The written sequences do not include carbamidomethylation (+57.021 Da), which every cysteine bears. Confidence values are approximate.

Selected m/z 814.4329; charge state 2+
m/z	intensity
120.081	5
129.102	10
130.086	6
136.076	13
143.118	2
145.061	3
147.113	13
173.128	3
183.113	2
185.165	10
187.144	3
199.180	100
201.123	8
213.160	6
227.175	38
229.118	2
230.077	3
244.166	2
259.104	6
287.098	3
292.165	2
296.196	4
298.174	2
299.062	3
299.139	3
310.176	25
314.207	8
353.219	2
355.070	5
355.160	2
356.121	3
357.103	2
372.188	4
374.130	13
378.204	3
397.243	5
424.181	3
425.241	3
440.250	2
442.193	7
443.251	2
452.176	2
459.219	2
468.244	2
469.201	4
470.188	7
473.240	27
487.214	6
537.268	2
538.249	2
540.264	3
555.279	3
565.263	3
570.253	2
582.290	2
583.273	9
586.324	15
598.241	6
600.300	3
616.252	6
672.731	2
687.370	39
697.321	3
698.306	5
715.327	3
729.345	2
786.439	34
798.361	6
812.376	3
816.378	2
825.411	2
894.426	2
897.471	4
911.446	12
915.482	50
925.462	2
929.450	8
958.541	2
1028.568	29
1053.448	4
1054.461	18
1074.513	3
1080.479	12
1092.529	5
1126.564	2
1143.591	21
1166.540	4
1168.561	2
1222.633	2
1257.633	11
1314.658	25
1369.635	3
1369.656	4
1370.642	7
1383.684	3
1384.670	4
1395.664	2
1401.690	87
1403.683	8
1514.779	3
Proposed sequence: LLSGNDLEVTLYYK - confident
Monoisotopic mass: 1626.8505 Da | Share of listed intensity explained: 73% | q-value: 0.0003 | Protein: Putative auto-transporter adhesin, head GIN domain (SAMN05444388_101928, A0A1M5HMU5) | Protein positions: 76-89 | Protein's organism: Flavobacterium johnsoniae | Stretches of unproven order: none
Explained peaks:
mz,ion
129.102,y1-H2O
130.086,y1-NH3
136.076,immonium Y
145.061,int(SG)
147.113,y1
173.128,int(LS-CO)
183.113,int(LS-H2O)
199.180,a2
201.123,int(LS)
227.175,b2
229.118,int(DL)
230.077,int(ND)
259.104,int(SGN)
287.098,int(GND)
292.165,y2-H2O
296.196,b3-H2O
310.176,y2
314.207,b3
353.219,b4-H2O
372.188,int(LSGN)
374.130,int(SGND)
378.204,int(TLY)
443.251,int(LEVT)
468.244,b5-NH3
473.240,y3
582.290,b6-H2O
583.273,b6-NH3
586.324,y4
600.300,b6
687.370,y5
786.439,y6
897.471,y7-H2O
915.482,y7
1028.568,y8
1126.564,y9-NH3
1143.591,y9
1257.633,y10
1314.658,y11
1383.684,y12-H2O
1384.670,y12-NH3
1401.690,y12
1514.779,y13

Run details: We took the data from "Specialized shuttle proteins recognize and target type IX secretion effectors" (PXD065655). The biological source of the sample is Flavobacterium johnsoniae. The sample: strain: CJ1827 (streptomycin-resistant derivative of ATCC 17061); material: cell lysate; medium: Casitone Yeast Extract (CYE); extract: anti-GFP co-immunoprecipitation after DSSO cross-linking. The digest was prepared with trypsin. Instrument of acquisition: Q Exactive Plus. Multiply charged fragments may be listed at their singly charged m/z, since the data were charge-deconvoluted.